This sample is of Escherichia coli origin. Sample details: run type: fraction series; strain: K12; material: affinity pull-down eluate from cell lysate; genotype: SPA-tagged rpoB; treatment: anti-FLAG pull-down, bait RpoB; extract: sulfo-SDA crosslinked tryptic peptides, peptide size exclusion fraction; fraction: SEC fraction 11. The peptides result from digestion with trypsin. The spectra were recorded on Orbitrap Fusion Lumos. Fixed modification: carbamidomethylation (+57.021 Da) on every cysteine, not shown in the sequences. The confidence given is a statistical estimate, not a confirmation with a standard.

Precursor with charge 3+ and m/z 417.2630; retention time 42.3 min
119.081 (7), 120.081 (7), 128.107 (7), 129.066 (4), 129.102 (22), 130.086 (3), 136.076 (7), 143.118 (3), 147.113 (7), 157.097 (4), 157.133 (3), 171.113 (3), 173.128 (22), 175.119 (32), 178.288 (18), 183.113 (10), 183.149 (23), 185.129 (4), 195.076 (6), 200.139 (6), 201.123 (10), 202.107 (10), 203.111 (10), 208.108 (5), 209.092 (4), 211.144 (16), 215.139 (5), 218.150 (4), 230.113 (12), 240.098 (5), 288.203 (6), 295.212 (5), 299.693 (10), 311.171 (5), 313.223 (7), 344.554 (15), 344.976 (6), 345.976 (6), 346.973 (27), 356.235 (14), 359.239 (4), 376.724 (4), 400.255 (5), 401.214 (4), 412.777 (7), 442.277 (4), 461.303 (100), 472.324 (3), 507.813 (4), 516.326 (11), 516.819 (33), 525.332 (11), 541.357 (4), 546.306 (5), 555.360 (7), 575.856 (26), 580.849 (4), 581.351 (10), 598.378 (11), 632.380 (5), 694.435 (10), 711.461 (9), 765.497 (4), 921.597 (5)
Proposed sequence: VTQPIIGPLRR (99%)
Formula: C56H100N18O14
Calculated monoisotopic mass: 1248.7666 Da
Precursor error: +0.4 ppm
Share of listed intensity explained: 58%
Backbone bonds with an ion: 8 of 10
Measured neutral mass: 1248.767 Da
Residues the ladder does not order: P8-R10
Assignments: [(175.119, "y1"), (541.357, "y4"), (598.378, "y5"), (299.693, "y5^2"), (711.461, "y6"), (356.235, "y6^2"), (412.777, "y7^2"), (921.597, "y8"), (461.303, "y8^2"), (525.332, "y9^2"), (575.856, "y10^2"), (201.123, "b2"), (581.351, "y5-NH3"), (694.435, "y6-NH3"), (516.819, "y9-NH3^2"), (183.113, "b2-H2O"), (311.171, "b3-H2O"), (173.128, "a2"), (143.118, "int IG-CO"), (171.113, "int IG"), (183.149, "int PI-CO"), (211.144, "int PI"), (230.113, "int TQ")]